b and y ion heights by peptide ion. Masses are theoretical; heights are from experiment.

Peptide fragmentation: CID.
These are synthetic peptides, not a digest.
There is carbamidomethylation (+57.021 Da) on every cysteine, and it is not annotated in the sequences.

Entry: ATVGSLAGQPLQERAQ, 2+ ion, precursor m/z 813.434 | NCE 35
329.18;2.0 [b_4+]
374.21;5.0 [y_3+]
485.26;2.0 [y_8++]
503.26;12.0 [y_4+]
529.30;5.0 [b_6+]
600.34;9.0 [b_7+]
631.32;13.0 [y_5+]
649.35;3.0 [y_12++]
657.36;4.0 [b_8+]
677.86;10.0 [y_13++]
704.88;6.0 [b_14++]
727.39;16.0 [y_14++]
740.40;30.0 [b_15++]
744.40;3.0 [y_6+]
777.92;3.0 [y_15++]
785.42;39.0 [b_9+]
841.45;100.0 [y_7+]
882.47;2.0 [b_10+]
969.51;13.0 [y_8+]
995.55;7.0 [b_11+]
1026.53;54.0 [y_9+]
1097.57;33.0 [y_10+]
1123.61;11.0 [b_12+]
1210.65;5.0 [y_11+]
1252.65;6.0 [b_13+]
1297.69;2.0 [y_12+]
1354.71;1.0 [y_13+]
1408.75;1.0 [b_14+]
1479.79;2.0 [b_15+]

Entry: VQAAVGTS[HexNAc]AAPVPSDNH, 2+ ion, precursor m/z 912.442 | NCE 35
299.17;2.0 [b_3+]
370.21;3.0 [b_4+]
385.15;1.0 [y_3+]
469.28;7.0 [b_5+]
472.18;1.0 [y_4+]
526.30;2.0 [b_6+]
569.23;100.0 [y_5+]
627.35;5.0 [b_7+]
668.30;2.0 [y_6+]
678.31;1.0 [y_12++]
765.35;84.0 [y_7+]
836.39;39.0 [y_8+]
1059.53;3.0 [b_10+]
1197.54;1.0 [y_10+]
1255.65;5.0 [b_12+]
1352.71;1.0 [b_13+]
1355.61;6.0 [y_12+]
1454.68;1.0 [y_13+]

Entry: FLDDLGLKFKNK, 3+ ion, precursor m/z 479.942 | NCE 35
261.16;9.0 [y_2+]
376.19;1.0 [b_3+]
417.76;2.0 [y_7++]
451.75;3.0 [b_8++]
474.31;4.0 [y_8++]
491.21;1.0 [b_4+]
531.82;8.0 [y_9++]
589.33;100.0 [b_10++]
645.87;21.0 [y_11++]
646.36;17.0 [b_11++]

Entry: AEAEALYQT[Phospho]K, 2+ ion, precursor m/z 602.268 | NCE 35
201.09;33.0 [b_2+]
272.12;25.0 [b_3+]
328.13;6.0 [y_2+]
401.17;20.0 [b_4+]
402.19;3.0 [y_6++]
456.19;21.0 [y_3+]
472.20;21.0 [b_5+]
502.23;34.0 [y_8++]
566.75;15.0 [y_9++]
585.29;76.0 [b_6+]
619.25;100.0 [y_4+]
732.33;55.0 [y_5+]
748.35;20.0 [b_7+]
803.37;63.0 [y_6+]
876.41;9.0 [b_8+]
932.41;20.0 [y_7+]
1003.45;69.0 [y_8+]
1057.42;2.0 [b_9+]

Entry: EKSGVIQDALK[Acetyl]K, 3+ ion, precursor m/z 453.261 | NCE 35
129.58;2.0 [b_2++]
147.11;8.0 [y_1+]
215.65;1.0 [y_3++]
251.17;5.0 [y_4++]
258.14;1.0 [b_2+]
307.68;6.0 [b_6++]
308.69;14.0 [y_5++]
317.22;15.0 [y_2+]
371.71;19.0 [b_7++]
372.72;80.0 [y_6++]
429.22;33.0 [b_8++]
430.30;57.0 [y_3+]
464.74;4.0 [b_9++]
478.79;1.0 [y_8++]
501.27;31.0 [b_5+]
507.30;1.0 [y_9++]
521.28;2.0 [b_10++]
550.82;19.0 [y_10++]
606.34;10.0 [b_11++]
614.35;9.0 [b_6+]
616.37;100.0 [y_5+]
742.41;2.0 [b_7+]
744.43;30.0 [y_6+]
1041.56;1.0 [b_10+]

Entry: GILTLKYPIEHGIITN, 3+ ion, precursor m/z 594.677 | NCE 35
234.11;7.0 [y_2+]
284.20;2.0 [b_3+]
347.19;9.0 [y_3+]
385.24;2.0 [b_4+]
443.77;1.0 [b_8++]
497.27;2.0 [y_9++]
498.33;2.0 [b_5+]
500.32;1.0 [b_9++]
517.30;1.0 [y_5+]
578.80;2.0 [y_10++]
633.37;2.0 [b_11++]
642.85;4.0 [y_11++]
699.39;6.0 [y_12++]
718.42;35.0 [b_13++]
749.92;10.0 [y_13++]
774.96;100.0 [b_14++]
783.40;2.0 [y_7+]
789.49;4.0 [b_7+]
806.46;29.0 [y_14++]
825.48;50.0 [b_15++]

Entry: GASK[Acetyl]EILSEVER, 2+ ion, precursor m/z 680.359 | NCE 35
304.16;14.0 [y_2+]
314.67;1.0 [b_6++]
366.70;1.0 [y_6++]
371.21;1.0 [b_7++]
386.20;2.0 [b_4+]
403.23;25.0 [y_3+]
479.25;2.0 [b_9++]
487.76;1.0 [y_8++]
515.25;13.0 [b_5+]
532.27;32.0 [y_4+]
572.81;15.0 [y_9++]
593.30;5.0 [b_11++]
616.33;35.0 [y_10++]
619.30;100.0 [y_5+]
628.33;30.0 [b_6+]
651.85;6.0 [y_11++]
732.39;54.0 [y_6+]
741.41;64.0 [b_7+]
828.45;20.0 [b_8+]
845.47;36.0 [y_7+]
957.49;13.0 [b_9+]
974.52;38.0 [y_8+]
1056.56;17.0 [b_10+]
1144.62;2.0 [y_9+]
1185.60;17.0 [b_11+]
1231.65;8.0 [y_10+]

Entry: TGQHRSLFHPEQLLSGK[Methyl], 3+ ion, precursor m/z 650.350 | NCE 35
218.15;2.0 [y_2+]
287.14;2.0 [b_3+]
290.65;1.0 [b_5++]
305.18;4.0 [y_3+]
330.21;2.0 [y_6++]
334.17;2.0 [b_6++]
390.71;4.0 [b_7++]
394.73;1.0 [y_7++]
418.27;6.0 [y_4+]
424.19;2.0 [b_4+]
443.26;44.0 [y_8++]
464.24;7.0 [b_8++]
511.79;46.0 [y_9++]
531.35;11.0 [y_5+]
532.77;59.0 [b_9++]
580.30;4.0 [b_5+]
581.30;7.0 [b_10++]
585.32;7.0 [y_10++]
641.86;40.0 [y_11++]
659.41;13.0 [y_6+]
667.33;3.0 [b_6+]
685.38;3.0 [y_12++]
709.85;15.0 [b_12++]
763.43;4.0 [y_13++]
766.39;8.0 [b_13++]
780.41;10.0 [b_7+]
788.45;13.0 [y_7+]
822.93;9.0 [b_14++]
831.96;13.0 [y_14++]
866.45;6.0 [b_15++]
885.50;100.0 [y_8+]
894.96;2.0 [b_16++]
895.99;3.0 [y_15++]
924.50;2.0 [y_16++]
927.48;35.0 [b_8+]
1022.56;3.0 [y_9+]
1064.54;32.0 [b_9+]
1169.63;2.0 [y_10+]

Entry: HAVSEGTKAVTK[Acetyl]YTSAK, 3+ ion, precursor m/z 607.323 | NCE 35
209.10;17.0 [b_2+]
218.15;2.0 [y_2+]
305.18;4.0 [y_3+]
308.17;6.0 [b_3+]
370.20;1.0 [y_6++]
395.20;2.0 [b_4+]
405.71;2.0 [b_8++]
406.23;6.0 [y_4+]
420.73;3.0 [y_7++]
441.23;12.0 [b_9++]
470.26;2.0 [y_8++]
490.76;12.0 [b_10++]
505.78;8.0 [y_9++]
524.25;11.0 [b_5+]
541.29;4.0 [b_11++]
569.29;17.0 [y_5+]
581.27;8.0 [b_6+]
620.35;2.0 [y_11++]
626.34;4.0 [b_12++]
648.86;22.0 [y_12++]
682.32;16.0 [b_7+]
707.87;2.0 [b_13++]
713.38;4.0 [y_13++]
739.40;13.0 [y_6+]
756.90;37.0 [y_14++]
758.39;6.0 [b_14++]
801.91;2.0 [b_15++]
806.43;100.0 [y_15++]
810.41;12.0 [b_8+]
837.43;4.0 [b_16++]
840.45;47.0 [y_7+]
841.95;51.0 [y_16++]
881.45;1.0 [b_9+]
939.51;26.0 [y_8+]
980.52;2.0 [b_10+]
1010.55;23.0 [y_9+]
1138.65;1.0 [y_10+]

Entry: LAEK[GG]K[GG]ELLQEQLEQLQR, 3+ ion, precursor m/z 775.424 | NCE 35
303.18;22.0 [y_2+]
314.17;4.0 [b_3+]
393.73;1.0 [y_6++]
416.26;31.0 [y_3+]
457.76;3.0 [y_7++]
464.25;2.0 [b_6++]
520.79;8.0 [b_7++]
522.28;3.0 [y_8++]
544.32;52.0 [y_4+]
556.31;13.0 [b_4+]
577.33;32.0 [b_8++]
586.31;13.0 [y_9++]
641.36;24.0 [b_9++]
642.85;11.0 [y_10++]
673.36;100.0 [y_5+]
699.39;10.0 [y_11++]
705.88;29.0 [b_10++]
763.91;24.0 [y_12++]
769.91;2.0 [b_11++]
786.45;58.0 [y_6+]
798.45;16.0 [b_5+]
826.45;35.0 [b_12++]
884.98;23.0 [y_13++]
890.98;17.0 [b_13++]
914.51;45.0 [y_7+]
927.49;20.0 [b_6+]
955.00;17.0 [b_14++]
1006.05;19.0 [y_14++]
1011.55;55.0 [b_15++]
1040.57;30.0 [b_7+]
1043.55;45.0 [y_8+]
1070.57;19.0 [y_15++]
1075.58;21.0 [b_16++]
1106.09;6.0 [y_16++]
1153.66;33.0 [b_8+]
1171.61;19.0 [y_9+]
1281.72;9.0 [b_9+]
1284.69;4.0 [y_10+]
1410.76;5.0 [b_10+]

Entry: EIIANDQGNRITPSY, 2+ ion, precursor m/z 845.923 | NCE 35
269.11;3.0 [y_2+]
356.22;1.0 [b_3+]
366.17;50.0 [y_3+]
467.21;13.0 [y_4+]
580.30;1.0 [y_5+]
656.33;2.0 [b_6+]
663.34;6.0 [b_12++]
668.32;4.0 [y_12++]
711.87;3.0 [b_13++]
724.86;9.0 [y_13++]
736.40;4.0 [y_6+]
755.39;7.0 [b_14++]
784.38;9.0 [b_7+]
907.46;5.0 [y_8+]
955.45;1.0 [b_9+]
1035.52;5.0 [y_9+]
1111.55;7.0 [b_10+]
1150.55;4.0 [y_10+]
1224.63;24.0 [b_11+]
1264.59;5.0 [y_11+]
1325.68;100.0 [b_12+]
1335.63;7.0 [y_12+]

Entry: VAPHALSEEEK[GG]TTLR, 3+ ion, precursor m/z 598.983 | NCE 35
288.20;4.2 [y_2+]
366.72;12.5 [y_5++]
389.25;16.7 [y_3+]
405.22;4.2 [b_4+]
431.24;4.2 [y_6++]
490.30;45.8 [y_4+]
495.76;8.3 [y_7++]
532.26;8.3 [b_10++]
560.29;4.2 [y_8++]
589.35;20.8 [b_6+]
653.33;20.8 [b_11++]
660.34;8.3 [y_10++]
676.38;4.2 [b_7+]
695.86;29.2 [y_11++]
703.85;8.3 [b_12++]
732.44;16.7 [y_5+]
754.37;16.7 [b_13++]
764.39;20.8 [y_12++]
805.42;16.7 [b_8+]
810.92;12.5 [b_14++]
812.92;100.0 [y_13++]
861.48;8.3 [y_6+]
934.46;8.3 [b_9+]
1063.51;4.2 [b_10+]

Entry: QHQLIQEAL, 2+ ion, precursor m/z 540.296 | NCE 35
203.14;6.0 [y_2+]
332.18;5.0 [y_3+]
374.71;2.0 [b_6++]
394.18;2.0 [b_3+]
439.23;19.0 [b_7++]
460.24;15.0 [y_4+]
474.75;100.0 [b_8++]
507.27;4.0 [b_4+]
573.32;3.0 [y_5+]
620.35;28.0 [b_5+]
748.41;14.0 [b_6+]
877.45;10.0 [b_7+]
948.49;4.0 [b_8+]

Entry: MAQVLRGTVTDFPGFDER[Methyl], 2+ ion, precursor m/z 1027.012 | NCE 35
318.18;14.0 [y_2+]
637.29;6.0 [y_5+]
660.34;3.0 [b_12++]
699.40;5.0 [b_6+]
734.35;7.0 [y_6+]
756.42;1.0 [b_7+]
812.41;1.0 [y_14++]
857.47;1.0 [b_8+]
861.94;1.0 [y_15++]
868.43;4.0 [b_16++]
881.42;75.0 [y_7+]
956.53;3.0 [b_9+]
961.49;1.0 [y_17++]
996.44;9.0 [y_8+]
1057.58;2.0 [b_10+]
1097.49;3.0 [y_9+]
1172.61;100.0 [b_11+]
1196.56;1.0 [y_10+]
1297.61;2.0 [y_11+]
1319.68;10.0 [b_12+]
1354.63;6.0 [y_12+]
1735.85;30.0 [b_16+]
1864.89;5.0 [b_17+]